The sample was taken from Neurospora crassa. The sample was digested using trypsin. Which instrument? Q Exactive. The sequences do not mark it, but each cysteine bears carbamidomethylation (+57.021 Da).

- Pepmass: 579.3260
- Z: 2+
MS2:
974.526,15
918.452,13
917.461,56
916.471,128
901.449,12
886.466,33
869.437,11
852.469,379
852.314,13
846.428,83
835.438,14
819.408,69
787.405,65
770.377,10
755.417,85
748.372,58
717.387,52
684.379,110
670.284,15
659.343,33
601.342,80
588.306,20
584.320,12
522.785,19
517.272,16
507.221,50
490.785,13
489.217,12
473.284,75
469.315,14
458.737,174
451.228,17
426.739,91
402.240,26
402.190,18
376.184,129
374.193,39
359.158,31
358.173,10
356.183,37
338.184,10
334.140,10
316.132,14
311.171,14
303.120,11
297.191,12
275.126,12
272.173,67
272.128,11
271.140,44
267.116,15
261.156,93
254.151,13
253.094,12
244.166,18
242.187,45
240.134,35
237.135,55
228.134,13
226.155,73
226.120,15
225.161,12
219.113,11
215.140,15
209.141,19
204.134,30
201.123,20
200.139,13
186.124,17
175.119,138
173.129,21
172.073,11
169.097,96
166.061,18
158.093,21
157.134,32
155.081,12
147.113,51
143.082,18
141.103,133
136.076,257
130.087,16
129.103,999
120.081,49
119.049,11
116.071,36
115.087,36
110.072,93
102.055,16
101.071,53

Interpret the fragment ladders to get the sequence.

A precursor at m/z 579.3260 with charge 2+ means a neutral mass of 1156.637 Da.

y series read C-terminus first; origin at water plus a proton (19.018):
y1 175.119: +156.101 = R
y3 402.240: +227.121 = tentatively A + R, or L/I + N, or Q + V, order unknown
y4 473.284: +71.044 = A
y5 601.342: +128.058 = Q
y6 748.372: +147.030 = M(+15.99)
y7 819.408: +71.036 = A
y8 916.471: +97.063 = P
Whole peptide (MH+) minus the last y ion: 241.17 = tentatively K + L/I, order unknown

Result: [241.17 Da]PAM[+15.9949]QA[227.121 Da]R, incomplete where a mass is shown.

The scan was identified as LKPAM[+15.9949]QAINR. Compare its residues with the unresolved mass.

241.17 = LK (calculated 241.179)
227.121 = IN (calculated 227.127)
Whole peptide: calculated 1156.639 Da, measured 1156.637.

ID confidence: very strong
Peaks accounted for:
- y1, 175.119
- y3, 402.240
- y4, 473.284
- y5, 601.342
- y6, 748.372
- y7, 819.408
- y8, 916.471
- y8²⁺, 458.737
- y9²⁺, 522.785
- b2, 242.187
- y1-NH3, 158.093
- y5-NH3, 584.320
- y6-CH4SO, 684.379
- y7-CH4SO, 755.417
- y9-CH4SO²⁺, 490.785
- b2-NH3, 225.161
- b8-NH3, 852.469
- b8-NH3²⁺, 426.739
- internal KPA, 297.191
- internal PAM[+15.9949], 316.132
- imm(Q), 101.071